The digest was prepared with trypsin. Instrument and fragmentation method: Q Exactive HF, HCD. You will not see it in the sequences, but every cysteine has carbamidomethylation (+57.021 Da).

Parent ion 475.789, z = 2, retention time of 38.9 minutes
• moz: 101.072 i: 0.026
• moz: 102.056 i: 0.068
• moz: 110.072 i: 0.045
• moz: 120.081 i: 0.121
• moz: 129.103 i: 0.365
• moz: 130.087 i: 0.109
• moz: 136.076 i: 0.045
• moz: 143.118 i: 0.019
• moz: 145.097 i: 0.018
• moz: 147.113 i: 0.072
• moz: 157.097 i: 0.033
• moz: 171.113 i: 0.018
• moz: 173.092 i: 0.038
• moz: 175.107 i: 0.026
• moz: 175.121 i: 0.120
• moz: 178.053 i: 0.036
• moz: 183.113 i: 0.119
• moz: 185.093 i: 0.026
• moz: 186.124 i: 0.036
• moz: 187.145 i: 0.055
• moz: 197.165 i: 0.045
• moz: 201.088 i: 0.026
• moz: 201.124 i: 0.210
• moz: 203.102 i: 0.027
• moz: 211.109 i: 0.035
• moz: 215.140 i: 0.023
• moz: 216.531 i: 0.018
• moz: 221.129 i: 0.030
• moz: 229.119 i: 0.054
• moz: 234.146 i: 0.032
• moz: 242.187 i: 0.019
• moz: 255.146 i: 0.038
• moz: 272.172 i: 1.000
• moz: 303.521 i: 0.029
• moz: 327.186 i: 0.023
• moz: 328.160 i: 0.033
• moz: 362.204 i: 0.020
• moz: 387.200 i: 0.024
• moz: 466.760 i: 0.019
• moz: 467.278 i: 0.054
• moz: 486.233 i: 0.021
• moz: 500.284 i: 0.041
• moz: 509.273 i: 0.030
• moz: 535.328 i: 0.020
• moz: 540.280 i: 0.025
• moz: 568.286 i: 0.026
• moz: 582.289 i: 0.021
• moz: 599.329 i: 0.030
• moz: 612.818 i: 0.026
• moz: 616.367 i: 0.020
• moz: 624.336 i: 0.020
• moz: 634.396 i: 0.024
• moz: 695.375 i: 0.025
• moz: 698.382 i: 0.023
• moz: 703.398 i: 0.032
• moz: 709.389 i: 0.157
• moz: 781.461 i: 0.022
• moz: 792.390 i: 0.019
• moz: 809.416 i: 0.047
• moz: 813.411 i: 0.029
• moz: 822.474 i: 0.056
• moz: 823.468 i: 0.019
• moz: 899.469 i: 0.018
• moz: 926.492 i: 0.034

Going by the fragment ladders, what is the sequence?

Converting the precursor at m/z 475.789 (2+) to neutral mass gives 949.563 Da.

Starting from water plus a proton (19.018), the y series reads from the C-terminus:
y1 147.113: +128.095 = K
y2 234.146: +87.033 = S
y3 362.204: +128.058 = Q
y4 509.273: +147.069 = F
y6 709.389: +200.116 = tentatively L/I + S, or T + V, order unknown
y7 822.474: +113.085 = L/I
Remaining mass between the last y ion and MH+: 128.10 = K

Result: KL{200.116}FQSK, incomplete where a mass is shown. L is written for L/I.

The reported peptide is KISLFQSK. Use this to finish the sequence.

SL accounts for the 200.116 gap (calc. 200.116).
Whole peptide: calculated 949.560 Da, measured 949.563.

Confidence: 0.99
Annotated peaks:
101.072,Q immonium
120.081,F immonium
129.103,y1-H2O
130.087,y1-NH3
147.113,y1
234.146,y2
242.187,b2
362.204,y3
467.278,precursor-NH3++
509.273,y4
709.389,y6
822.474,y7